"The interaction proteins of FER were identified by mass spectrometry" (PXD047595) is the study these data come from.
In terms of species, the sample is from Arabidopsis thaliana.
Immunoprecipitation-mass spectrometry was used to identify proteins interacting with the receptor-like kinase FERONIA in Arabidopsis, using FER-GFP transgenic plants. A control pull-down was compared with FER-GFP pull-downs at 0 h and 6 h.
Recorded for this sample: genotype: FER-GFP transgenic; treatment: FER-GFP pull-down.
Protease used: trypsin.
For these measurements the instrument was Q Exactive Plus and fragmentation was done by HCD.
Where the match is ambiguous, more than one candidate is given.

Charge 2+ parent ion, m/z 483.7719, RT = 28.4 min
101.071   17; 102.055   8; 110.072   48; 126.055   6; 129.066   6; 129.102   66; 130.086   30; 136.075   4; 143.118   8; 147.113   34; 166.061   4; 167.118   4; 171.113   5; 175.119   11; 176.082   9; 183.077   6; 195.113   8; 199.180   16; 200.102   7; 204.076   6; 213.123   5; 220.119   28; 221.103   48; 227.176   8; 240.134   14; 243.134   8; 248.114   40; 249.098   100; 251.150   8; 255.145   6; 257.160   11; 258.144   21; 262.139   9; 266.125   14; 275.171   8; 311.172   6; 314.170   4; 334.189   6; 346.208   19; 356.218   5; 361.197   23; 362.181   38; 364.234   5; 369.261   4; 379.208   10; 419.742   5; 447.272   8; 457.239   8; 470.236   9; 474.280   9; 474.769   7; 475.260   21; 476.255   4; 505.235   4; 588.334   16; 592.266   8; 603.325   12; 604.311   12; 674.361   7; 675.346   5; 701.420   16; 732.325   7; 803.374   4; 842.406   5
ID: QHLIEAQK 99%
Chemical formula: C42H71N13O13
Observed mass: 965.529 Da
Peptide ends: one end was not made by the enzyme
Residues whose order the peaks leave open: I4-E5
Peaks accounted for:
* 147.113 = y1
* 275.171 = y2
* 346.208 = y3
* 588.334 = y5
* 701.420 = y6
* 419.742 = y7^2+
* 266.125 = b2
* 379.208 = b3
* 311.172 = b5^2+
* 129.102 = y1-18
* 130.086 = y1-17
* 257.160 = y2-18
* 258.144 = y2-17
* 457.239 = y4-18
* 248.114 = b2-18
* 249.098 = b2-17
* 361.197 = b3-18
* 362.181 = b3-17
* 474.280 = b4-18
* 603.325 = b5-18
* 604.311 = b5-17
* 674.361 = b6-18
* 675.346 = b6-17
* 101.071 = a1
* 474.769 = p-18^2+
* 199.180 = int. LI-28
* 200.102 = int. AQ
* 227.176 = int. LI
* 243.134 = int. IE
* 251.150 = int. HL
* 314.170 = int. IEA
* 356.218 = int. LIE
* 364.234 = int. HLI
* 102.055 = imm E
* 110.072 = imm H